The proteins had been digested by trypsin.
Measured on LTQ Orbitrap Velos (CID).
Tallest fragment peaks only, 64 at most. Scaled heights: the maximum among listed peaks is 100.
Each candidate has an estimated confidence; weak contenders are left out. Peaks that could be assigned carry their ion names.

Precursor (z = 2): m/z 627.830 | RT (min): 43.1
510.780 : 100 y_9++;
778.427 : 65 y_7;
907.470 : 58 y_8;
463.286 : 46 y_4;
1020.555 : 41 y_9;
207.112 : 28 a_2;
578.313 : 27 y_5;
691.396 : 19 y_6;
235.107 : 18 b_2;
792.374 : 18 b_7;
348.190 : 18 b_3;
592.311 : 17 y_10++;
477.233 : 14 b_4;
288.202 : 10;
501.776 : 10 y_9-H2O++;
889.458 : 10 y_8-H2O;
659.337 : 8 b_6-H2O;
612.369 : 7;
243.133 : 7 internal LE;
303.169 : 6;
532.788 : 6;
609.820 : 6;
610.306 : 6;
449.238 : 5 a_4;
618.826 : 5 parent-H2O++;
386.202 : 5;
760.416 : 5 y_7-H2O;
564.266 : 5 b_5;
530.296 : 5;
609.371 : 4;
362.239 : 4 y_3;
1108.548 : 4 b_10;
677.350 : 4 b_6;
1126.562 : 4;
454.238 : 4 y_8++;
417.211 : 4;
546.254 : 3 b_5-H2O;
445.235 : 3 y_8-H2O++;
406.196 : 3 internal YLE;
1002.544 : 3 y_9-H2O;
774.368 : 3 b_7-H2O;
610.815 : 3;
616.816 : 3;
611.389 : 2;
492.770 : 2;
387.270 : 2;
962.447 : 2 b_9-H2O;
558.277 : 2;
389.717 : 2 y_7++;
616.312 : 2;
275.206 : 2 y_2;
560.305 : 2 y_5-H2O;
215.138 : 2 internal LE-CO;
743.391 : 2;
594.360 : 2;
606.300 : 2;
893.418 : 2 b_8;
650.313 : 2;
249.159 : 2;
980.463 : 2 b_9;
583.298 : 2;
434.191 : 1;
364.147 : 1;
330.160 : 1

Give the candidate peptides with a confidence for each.
AYLESIDTSKK (99%)